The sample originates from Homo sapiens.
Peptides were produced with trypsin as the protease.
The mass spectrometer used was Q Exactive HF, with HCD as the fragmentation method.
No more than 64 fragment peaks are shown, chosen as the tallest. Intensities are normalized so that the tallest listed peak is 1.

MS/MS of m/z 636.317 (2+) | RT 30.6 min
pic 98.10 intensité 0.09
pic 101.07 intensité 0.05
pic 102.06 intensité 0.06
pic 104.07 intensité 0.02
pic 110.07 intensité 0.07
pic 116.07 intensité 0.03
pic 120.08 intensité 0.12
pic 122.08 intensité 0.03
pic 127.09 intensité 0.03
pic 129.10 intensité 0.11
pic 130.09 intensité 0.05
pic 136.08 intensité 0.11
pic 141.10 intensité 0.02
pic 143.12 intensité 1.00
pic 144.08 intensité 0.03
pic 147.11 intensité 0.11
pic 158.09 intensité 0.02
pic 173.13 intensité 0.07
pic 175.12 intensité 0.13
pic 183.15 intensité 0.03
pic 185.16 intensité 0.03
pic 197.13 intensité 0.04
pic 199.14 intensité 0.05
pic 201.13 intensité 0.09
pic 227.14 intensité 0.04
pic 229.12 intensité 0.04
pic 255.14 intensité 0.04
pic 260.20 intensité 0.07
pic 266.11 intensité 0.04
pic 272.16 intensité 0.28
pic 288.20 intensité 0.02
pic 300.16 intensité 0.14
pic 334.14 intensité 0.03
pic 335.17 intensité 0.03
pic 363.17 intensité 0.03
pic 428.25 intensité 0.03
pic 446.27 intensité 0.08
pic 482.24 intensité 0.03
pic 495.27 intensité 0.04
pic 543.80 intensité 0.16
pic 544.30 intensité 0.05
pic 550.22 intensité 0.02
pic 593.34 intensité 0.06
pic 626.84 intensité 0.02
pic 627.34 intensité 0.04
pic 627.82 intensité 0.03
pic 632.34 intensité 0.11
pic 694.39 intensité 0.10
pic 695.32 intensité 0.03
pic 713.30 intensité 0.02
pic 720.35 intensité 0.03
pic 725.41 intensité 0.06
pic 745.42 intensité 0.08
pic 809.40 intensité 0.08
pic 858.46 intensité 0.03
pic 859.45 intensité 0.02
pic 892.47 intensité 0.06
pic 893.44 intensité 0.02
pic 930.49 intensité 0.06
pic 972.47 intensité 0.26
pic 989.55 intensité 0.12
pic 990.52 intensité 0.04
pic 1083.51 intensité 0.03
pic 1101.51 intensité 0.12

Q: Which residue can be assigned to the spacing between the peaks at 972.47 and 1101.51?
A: The match is glutamate (E): gap 129.04, residue mass 129.04.

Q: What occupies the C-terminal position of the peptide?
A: Lysine (K).

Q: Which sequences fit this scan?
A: (+57.02)-IEYDTFGELK
Confidence in the match: fairly confident

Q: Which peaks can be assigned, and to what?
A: 147.11 y1 +K, 260.20 y2 +L, 446.27 y4 +GE, 593.34 y5 +F, 694.39 y6 +T, 809.40 y7 +D, 972.47 y8 +Y, 1101.51 y9 +E, 300.16 b2 +(+57.02)-IE, 129.10 y1-H2O, 130.09 y1-NH3, 428.25 y4-H2O, 1083.51 y9-H2O, 143.12 a1, 272.16 a2, 102.06 immonium E, 120.08 immonium F, 136.08 immonium Y

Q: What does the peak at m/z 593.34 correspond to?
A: Assignment for m/z 593.34: y5, i.e. the last 5 residues (FGELK), charge 1+.